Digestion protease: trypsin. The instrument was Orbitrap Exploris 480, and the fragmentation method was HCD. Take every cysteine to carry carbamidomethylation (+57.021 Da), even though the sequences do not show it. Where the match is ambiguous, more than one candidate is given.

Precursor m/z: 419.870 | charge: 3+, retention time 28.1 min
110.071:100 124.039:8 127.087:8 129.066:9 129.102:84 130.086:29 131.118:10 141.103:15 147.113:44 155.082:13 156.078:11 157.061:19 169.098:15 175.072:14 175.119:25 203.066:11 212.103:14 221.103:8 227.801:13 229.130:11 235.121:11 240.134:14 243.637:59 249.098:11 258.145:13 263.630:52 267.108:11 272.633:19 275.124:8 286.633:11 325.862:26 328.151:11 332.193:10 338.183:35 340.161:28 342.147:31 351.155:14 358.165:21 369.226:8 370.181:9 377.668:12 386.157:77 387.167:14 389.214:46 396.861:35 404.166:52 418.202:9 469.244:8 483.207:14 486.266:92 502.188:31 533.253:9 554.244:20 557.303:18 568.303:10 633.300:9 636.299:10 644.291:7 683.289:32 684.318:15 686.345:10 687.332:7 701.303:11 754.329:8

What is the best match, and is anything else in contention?
EHHPAEAPGGQK
Match probability: 0.99

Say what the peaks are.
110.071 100 imm H
124.039 8 ?
127.087 8 internal PG-CO
129.066 9 ?
129.102 84 y1-H2O
130.086 29 y1-NH3
131.118 10 ?
141.103 15 internal PA-CO
147.113 44 y1
155.082 13 internal PG
156.078 11 ?
157.061 19 ?
169.098 15 internal PA
175.072 14 ?
175.119 25 ?
203.066 11 ?
212.103 14 internal PGG
221.103 8 ?
227.801 13 ?
229.130 11 ?
235.121 11 y5-NH3²⁺
240.134 14 ?
243.637 59 y5²⁺
249.098 11 b2-H2O
258.145 13 y2-NH3
263.630 52 ?
267.108 11 b2
272.633 19 ?
275.124 8 internal HH
286.633 11 b5²⁺
325.862 26 ?
328.151 11 ?
332.193 10 y3
338.183 35 ?
340.161 28 internal PGGQ
342.147 31 b6-H2O²⁺
351.155 14 b6²⁺
358.165 21 ?
369.226 8 ?
370.181 9 ?
377.668 12 b7-H2O²⁺
386.157 77 b3-H2O
387.167 14 ?
389.214 46 y4
396.861 35 ?
404.166 52 b3
418.202 9 ?
469.244 8 y5-NH3
483.207 14 b4-H2O
486.266 92 y5
502.188 31 ?
533.253 9 ?
554.244 20 b5-H2O
557.303 18 y6
568.303 10 ?
633.300 9 ?
636.299 10 ?
644.291 7 ?
683.289 32 b6-H2O
684.318 15 ?
686.345 10 y7
687.332 7 ?
701.303 11 b6
754.329 8 b7-H2O

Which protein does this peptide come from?
Calmodulin-regulated spectrin-associated protein 2 (Camsap2, Q8C1B1), residues 204 to 215.